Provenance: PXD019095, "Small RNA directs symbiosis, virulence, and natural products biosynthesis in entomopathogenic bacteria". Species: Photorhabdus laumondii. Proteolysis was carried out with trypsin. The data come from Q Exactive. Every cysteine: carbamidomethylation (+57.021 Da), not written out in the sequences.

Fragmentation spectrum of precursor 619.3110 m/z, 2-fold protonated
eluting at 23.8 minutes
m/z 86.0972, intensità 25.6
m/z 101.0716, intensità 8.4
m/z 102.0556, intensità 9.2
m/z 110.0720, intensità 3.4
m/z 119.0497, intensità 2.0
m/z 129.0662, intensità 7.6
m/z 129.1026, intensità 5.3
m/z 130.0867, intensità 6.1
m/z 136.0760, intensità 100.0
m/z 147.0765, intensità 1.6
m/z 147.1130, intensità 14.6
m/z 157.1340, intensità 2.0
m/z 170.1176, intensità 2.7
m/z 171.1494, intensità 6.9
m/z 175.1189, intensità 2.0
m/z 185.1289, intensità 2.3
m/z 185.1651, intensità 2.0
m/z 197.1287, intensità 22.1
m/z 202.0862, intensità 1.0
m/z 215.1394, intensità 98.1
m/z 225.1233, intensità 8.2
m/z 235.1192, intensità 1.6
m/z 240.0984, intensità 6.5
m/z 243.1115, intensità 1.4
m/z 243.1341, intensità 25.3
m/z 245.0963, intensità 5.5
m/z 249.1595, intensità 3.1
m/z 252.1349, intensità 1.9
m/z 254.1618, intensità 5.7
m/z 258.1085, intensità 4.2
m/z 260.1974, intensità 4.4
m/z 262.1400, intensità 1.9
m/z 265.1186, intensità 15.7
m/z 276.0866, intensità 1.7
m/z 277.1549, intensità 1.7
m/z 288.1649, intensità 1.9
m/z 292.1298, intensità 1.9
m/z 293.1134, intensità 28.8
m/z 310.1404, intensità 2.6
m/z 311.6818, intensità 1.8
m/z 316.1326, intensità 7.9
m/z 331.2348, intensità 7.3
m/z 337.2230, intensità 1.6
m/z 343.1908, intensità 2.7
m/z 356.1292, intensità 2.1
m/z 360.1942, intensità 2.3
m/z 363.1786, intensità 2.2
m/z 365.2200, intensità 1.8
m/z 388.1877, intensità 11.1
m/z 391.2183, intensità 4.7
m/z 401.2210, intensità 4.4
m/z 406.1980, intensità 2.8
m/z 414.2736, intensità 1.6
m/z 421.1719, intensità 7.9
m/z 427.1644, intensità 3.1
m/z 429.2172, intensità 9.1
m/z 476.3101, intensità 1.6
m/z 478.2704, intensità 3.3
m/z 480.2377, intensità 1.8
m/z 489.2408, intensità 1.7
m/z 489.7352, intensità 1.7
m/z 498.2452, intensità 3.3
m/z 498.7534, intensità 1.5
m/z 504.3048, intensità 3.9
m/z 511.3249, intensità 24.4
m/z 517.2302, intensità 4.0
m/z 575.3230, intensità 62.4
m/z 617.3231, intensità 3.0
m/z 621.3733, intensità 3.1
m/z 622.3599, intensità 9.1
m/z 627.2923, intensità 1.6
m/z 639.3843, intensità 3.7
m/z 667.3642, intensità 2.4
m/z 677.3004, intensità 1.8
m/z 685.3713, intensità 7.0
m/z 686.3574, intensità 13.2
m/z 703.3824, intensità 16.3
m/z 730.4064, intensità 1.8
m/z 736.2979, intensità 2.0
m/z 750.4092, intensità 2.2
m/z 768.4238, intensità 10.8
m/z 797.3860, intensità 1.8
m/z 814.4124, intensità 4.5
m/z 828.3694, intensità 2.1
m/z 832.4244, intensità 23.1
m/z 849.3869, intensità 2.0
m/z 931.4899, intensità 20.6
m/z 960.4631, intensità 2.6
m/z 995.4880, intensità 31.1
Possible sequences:
* EIYEQPM(ox)AIK, confident
Calculated mass: 1236.6060 Da; Intensity explained: 82%; Cleavages seen: 8 of 9; Measured neutral mass: 1236.607 Da; Order taken from the database: E1-I2
Fragment assignments: y1 = 147.1130; y2 = 260.1974; y3 = 331.2348; y4 = 478.2704; y5 = 575.3230; y5²⁺ = 288.1649; y6 = 703.3824; y7 = 832.4244; y8 = 995.4880; y8²⁺ = 498.2452; b2 = 243.1341; b3 = 406.1980; y1-H2O = 129.1026; y1-NH3 = 130.0867; y4-CH4SO = 414.2736; y5-CH4SO = 511.3249; y6-CH4SO = 639.3843; y6-NH3 = 686.3574; y7-CH4SO = 768.4238; y7-H2O = 814.4124; y8-CH4SO = 931.4899; y8-H2O²⁺ = 489.2408; y8-NH3²⁺ = 489.7352; b2-H2O = 225.1233; b3-H2O = 388.1877; b4-H2O = 517.2302; a1 = 102.0556; a2 = 215.1394; internal-AI-CO = 157.1340; internal-AI = 185.1289; internal-EQ-H2O = 240.0984; internal-PM(ox) = 245.0963; internal-IY-CO = 249.1595; internal-EQ = 258.1085; internal-YE-CO = 265.1186; internal-IY = 277.1549; internal-YE = 293.1134; internal-PM(ox)A = 316.1326; internal-YEQ = 421.1719; internal-PM(ox)AI = 429.2172; immonium L/I = 86.0972; immonium Q = 101.0716; immonium Y = 136.0760; y8²⁺ isotope = 498.7534